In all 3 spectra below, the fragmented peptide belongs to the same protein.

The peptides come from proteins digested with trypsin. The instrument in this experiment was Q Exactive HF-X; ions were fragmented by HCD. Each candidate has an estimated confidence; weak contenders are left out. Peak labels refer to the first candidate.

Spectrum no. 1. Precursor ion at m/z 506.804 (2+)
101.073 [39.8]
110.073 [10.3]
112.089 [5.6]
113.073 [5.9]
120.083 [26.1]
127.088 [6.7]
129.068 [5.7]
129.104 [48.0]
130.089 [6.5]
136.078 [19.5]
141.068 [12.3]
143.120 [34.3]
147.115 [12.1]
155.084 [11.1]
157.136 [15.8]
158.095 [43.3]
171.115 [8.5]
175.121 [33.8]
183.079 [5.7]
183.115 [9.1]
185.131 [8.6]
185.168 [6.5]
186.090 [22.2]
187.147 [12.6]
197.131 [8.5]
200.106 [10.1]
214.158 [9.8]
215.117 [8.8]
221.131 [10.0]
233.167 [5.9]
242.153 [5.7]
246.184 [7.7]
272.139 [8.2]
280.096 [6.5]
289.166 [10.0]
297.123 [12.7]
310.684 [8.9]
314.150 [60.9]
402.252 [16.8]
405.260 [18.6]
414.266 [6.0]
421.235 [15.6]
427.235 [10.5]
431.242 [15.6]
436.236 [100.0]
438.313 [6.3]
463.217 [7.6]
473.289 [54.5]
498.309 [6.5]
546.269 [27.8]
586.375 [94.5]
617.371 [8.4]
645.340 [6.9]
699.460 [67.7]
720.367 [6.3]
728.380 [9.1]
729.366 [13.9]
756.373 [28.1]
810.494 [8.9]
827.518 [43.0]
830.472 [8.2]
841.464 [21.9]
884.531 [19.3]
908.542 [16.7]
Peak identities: 101.073 (imm Q), 112.089 (imm R-NH3), 157.136 (int. IA-CO), 158.095 (a(2)+), 175.121 (y(1)+), 185.131 (int. IA), 186.090 (b(2)+), 200.106 (int. AQ), 214.158 (int. QI-CO), 242.153 (int. QI), 272.139 (y(2)-NH3+), 289.166 (y(2)+), 297.123 (b(3)-NH3+), 314.150 (b(3)+), 402.252 (y(3)+), 414.266 (y(7)++), 427.235 (b(4)+), 473.289 (y(4)+), 586.375 (y(5)+), 699.460 (y(6)+), 810.494 (y(7)-NH3+), 827.518 (y(7)+)
Ranking:
1) NAQIIAINR [0.99]

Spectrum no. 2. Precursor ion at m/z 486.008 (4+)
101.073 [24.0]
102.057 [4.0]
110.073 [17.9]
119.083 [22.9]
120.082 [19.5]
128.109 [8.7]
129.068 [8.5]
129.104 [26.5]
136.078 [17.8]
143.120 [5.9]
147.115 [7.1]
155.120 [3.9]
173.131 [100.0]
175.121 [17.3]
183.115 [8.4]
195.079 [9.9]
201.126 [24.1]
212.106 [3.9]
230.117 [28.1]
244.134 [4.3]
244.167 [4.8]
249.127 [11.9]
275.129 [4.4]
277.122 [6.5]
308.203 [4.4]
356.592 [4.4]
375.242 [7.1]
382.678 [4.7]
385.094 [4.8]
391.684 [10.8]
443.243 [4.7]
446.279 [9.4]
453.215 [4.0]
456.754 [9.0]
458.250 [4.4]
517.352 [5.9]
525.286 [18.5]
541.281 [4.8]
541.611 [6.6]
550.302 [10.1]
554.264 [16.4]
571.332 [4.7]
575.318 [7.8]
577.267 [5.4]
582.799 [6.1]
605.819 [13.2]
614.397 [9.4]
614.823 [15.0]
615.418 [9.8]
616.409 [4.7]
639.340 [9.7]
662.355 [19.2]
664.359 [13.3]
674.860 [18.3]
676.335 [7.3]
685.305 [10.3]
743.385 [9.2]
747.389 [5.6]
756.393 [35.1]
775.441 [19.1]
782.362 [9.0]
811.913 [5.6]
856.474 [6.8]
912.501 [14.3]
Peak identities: 101.073 (imm Q), 102.057 (imm E), 110.073 (imm H), 136.078 (imm Y), 173.131 (a(2)+), 175.121 (y(1)+), 183.115 (b(2)-H2O+), 201.126 (b(2)+), 212.106 (int. TQ-H2O), 230.117 (int. TQ), 275.129 (int. HH), 375.242 (y(3)+), 446.279 (y(4)+), 456.754 (y(8)++), 525.286 (y(9)++), 575.318 (y(5)+), 582.799 (y(10)++), 639.340 (y(11)++), 662.355 (y(6)+), 674.860 (y(12)++), 747.389 (y(13)-H2O++), 756.393 (y(13)++), 775.441 (y(7)+), 811.913 (y(14)-NH3++), 912.501 (y(8)+)
Ranking:
1) TVTQYALDHHLSEATVR [0.99]
Likely interfering peptide: FKDADVPMTYDR [z=3] - 453.215 (y(3)+), 554.264 (y(4)+), 577.267 (b(5)+), 676.335 (b(6)+), 685.305 (y(5)+), 782.362 (y(6)+)

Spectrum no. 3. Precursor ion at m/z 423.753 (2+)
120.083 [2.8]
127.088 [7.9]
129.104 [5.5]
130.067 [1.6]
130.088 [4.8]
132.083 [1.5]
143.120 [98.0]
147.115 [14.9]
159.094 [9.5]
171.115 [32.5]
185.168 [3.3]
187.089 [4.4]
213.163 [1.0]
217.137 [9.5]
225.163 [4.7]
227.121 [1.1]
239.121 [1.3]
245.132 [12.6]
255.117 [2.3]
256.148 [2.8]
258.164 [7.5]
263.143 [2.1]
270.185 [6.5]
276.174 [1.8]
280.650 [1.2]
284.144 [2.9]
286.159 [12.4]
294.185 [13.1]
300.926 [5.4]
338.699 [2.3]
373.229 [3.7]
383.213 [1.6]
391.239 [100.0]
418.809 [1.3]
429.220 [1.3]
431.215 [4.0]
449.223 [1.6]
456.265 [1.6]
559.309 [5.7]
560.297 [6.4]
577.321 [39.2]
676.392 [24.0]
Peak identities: 120.083 (imm F), 129.104 (y(1)-H2O+), 130.088 (y(1)-NH3+), 143.120 (a(2)+), 147.115 (y(1)+), 159.094 (imm W), 171.115 (b(2)+), 185.168 (int. LV-CO), 213.163 (int. LV), 217.137 (int. PF-CO), 245.132 (int. PF), 256.148 (int. WP-CO), 258.164 (int. VW-CO), 270.185 (b(3)+), 276.174 (y(2)-H2O+), 280.650 (y(4)-NH3++), 284.144 (int. WP), 286.159 (int. VW), 294.185 (y(2)+), 338.699 (y(5)++), 373.229 (y(3)-H2O+), 383.213 (int. VWP), 391.239 (y(3)+), 431.215 (int. WPF), 456.265 (b(4)+), 559.309 (y(4)-H2O+), 560.297 (y(4)-NH3+), 577.321 (y(4)+), 676.392 (y(5)+)
Ranking:
1) GLVWPFK [0.99]

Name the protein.
Mga helix-turn-helix domain-containing protein (CKN69_06380, A0A2R8A2X8, Carnobacterium divergens).

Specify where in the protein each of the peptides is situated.
TVTQYALDHHLSEATVR (113-129), GLVWPFK (174-180), NAQIIAINR (463-471).

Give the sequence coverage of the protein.
The covered part amounts to 33 of 493 residues (7%).